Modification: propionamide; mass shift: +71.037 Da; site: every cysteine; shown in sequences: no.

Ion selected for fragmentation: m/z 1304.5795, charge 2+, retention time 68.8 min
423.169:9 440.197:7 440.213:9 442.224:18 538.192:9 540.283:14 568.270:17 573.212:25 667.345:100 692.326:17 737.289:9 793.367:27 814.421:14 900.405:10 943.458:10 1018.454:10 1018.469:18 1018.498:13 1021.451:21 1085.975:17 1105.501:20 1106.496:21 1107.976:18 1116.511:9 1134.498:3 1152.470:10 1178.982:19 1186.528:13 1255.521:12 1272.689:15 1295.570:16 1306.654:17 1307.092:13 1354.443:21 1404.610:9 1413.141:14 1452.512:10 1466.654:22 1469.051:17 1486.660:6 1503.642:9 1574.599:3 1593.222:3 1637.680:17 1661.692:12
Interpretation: [-17.0265]-QSQIQVFEDGADTTSPETPDSSASK
How sure: high, 90%
PTMs: cyclisation to pyroglutamate on the N-terminus; Formula: C108H166N28O47; Calculated monoisotopic mass: 2607.1460 Da; Explained intensity: 37%; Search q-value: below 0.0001; From protein: Dynactin subunit 1 (DCTN1, Q14203); Position in protein: 91-115; Species: Homo sapiens; Measured neutral mass: 2607.144 Da; Stretches of unproven order: Q1-I4, D9-A11, D12-T14, P16-K25
Fragment matches: b4 at 440.213, b5 at 568.270, b6 at 667.345, b7 at 814.421, b8 at 943.458, y10 at 1018.469, y11 at 1105.501, y11 isotope at 1106.496, b11 at 1186.528, p-H2O++ at 1295.570, y14-H2O at 1404.610, b14-NH3 at 1486.660, b14 at 1503.642

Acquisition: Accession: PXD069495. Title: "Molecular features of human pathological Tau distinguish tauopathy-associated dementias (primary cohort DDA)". The sample was taken from Homo sapiens. The sample: material: cerebral cortex; clinical group: chronic traumatic encephalopathy; extract: sarkosyl-insoluble fraction. The sample was digested using trypsin. Spectrometer: timsTOF Pro.